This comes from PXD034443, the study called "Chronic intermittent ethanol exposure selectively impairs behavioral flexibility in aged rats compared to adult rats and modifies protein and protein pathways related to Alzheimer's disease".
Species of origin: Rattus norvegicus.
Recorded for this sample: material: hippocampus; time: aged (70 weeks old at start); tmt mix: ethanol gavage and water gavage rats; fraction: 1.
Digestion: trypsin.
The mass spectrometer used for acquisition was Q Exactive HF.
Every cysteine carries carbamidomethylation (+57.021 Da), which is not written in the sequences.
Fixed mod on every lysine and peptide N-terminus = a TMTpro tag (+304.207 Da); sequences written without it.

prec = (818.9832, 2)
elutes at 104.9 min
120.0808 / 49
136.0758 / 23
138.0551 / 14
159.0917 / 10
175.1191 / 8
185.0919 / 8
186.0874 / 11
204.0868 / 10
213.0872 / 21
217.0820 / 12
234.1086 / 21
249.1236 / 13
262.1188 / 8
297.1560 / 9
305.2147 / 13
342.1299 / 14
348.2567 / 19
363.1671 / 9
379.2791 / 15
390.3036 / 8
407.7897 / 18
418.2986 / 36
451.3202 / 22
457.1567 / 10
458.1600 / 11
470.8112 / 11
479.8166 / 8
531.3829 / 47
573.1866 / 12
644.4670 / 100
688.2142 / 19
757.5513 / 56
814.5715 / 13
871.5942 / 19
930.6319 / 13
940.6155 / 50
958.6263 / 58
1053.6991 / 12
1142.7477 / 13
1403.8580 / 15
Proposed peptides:
- ILIIGGSIANFTN	0.99
Mods: only the fixed ones
Elemental formula: C69[13C]7H126N16[15N]2O21
Error: -0.1 ppm
Intensity explained: 69%
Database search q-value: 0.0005
Protein: ATP-citrate synthase (Acly, P16638)
Residues: 337-349
Residues whose order the peaks leave open: I8-A9, N10-F11, T12-N13
Fragment ions: F immonium (120.0808), internal AN (186.0874), y2-NH3 (217.0820), y2 (234.1086), internal FT (249.1236), internal NF (262.1188), tag ion (305.2147), y3-H2O (363.1671), a1 (390.3036), b1 (418.2986), b2 (531.3829), b3 (644.4670), b4 (757.5513), b5 (814.5715), b6 (871.5942), a7 (930.6319), b7-H2O (940.6155), b7 (958.6263), b8-H2O (1053.6991), b9 (1142.7477), b11 (1403.8580)